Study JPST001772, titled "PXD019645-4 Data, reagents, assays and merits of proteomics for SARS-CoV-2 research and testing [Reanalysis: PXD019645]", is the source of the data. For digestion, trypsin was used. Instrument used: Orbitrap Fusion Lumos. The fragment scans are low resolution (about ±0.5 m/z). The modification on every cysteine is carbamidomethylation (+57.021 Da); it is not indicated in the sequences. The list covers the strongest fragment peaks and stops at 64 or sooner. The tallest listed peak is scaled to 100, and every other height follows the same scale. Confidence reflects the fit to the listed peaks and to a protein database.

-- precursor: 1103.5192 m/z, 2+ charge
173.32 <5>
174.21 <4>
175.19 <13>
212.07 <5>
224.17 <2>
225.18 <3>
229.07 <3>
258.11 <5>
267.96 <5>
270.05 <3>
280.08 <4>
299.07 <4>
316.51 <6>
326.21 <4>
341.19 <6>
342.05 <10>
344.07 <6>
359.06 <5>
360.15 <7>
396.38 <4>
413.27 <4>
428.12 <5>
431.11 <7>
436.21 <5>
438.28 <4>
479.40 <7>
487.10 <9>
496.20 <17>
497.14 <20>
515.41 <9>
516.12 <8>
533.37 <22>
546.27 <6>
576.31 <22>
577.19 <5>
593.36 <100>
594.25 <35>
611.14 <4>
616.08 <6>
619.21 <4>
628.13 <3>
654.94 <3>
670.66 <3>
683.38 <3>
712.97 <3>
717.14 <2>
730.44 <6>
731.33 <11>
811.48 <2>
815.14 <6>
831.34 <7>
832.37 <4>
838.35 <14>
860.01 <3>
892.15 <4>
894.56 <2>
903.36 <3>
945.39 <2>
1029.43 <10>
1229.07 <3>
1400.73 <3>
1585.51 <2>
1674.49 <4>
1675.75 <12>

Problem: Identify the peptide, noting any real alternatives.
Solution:
1. ATGNSTPCTSSLPTTHPPSHR (99%)

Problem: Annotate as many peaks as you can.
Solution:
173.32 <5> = unknown
174.21 <4> = unknown
175.19 <13> = y(1)
212.07 <5> = b(3)-H2O
224.17 <2> = unknown
225.18 <3> = unknown
229.07 <3> = unknown
258.11 <5> = unknown
267.96 <5> = unknown
270.05 <3> = unknown
280.08 <4> = unknown
299.07 <4> = unknown
316.51 <6> = unknown
326.21 <4> = b(4)-H2O
341.19 <6> = unknown
342.05 <10> = unknown
344.07 <6> = b(4)
359.06 <5> = unknown
360.15 <7> = unknown
396.38 <4> = unknown
413.27 <4> = unknown
428.12 <5> = unknown
431.11 <7> = b(5)
436.21 <5> = unknown
438.28 <4> = unknown
479.40 <7> = unknown
487.10 <9> = unknown
496.20 <17> = y(4)
497.14 <20> = unknown
515.41 <9> = unknown
516.12 <8> = unknown
533.37 <22> = unknown
546.27 <6> = unknown
576.31 <22> = y(5)-NH3
577.19 <5> = y(5)-NH3 M+1
593.36 <100> = y(5)
594.25 <35> = y(5) M+1
611.14 <4> = b(7)-H2O
616.08 <6> = unknown
619.21 <4> = unknown
628.13 <3> = unknown
654.94 <3> = unknown
670.66 <3> = unknown
683.38 <3> = unknown
712.97 <3> = unknown
717.14 <2> = unknown
730.44 <6> = y(6)
731.33 <11> = unknown
811.48 <2> = unknown
815.14 <6> = unknown
831.34 <7> = y(7)
832.37 <4> = y(7) M+1
838.35 <14> = y(15)^2
860.01 <3> = unknown
892.15 <4> = unknown
894.56 <2> = unknown
903.36 <3> = unknown
945.39 <2> = unknown
1029.43 <10> = y(9)
1229.07 <3> = unknown
1400.73 <3> = unknown
1585.51 <2> = unknown
1674.49 <4> = unknown
1675.75 <12> = unknown

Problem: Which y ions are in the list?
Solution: y1, y4, y5, y6, y7, y9 and y15.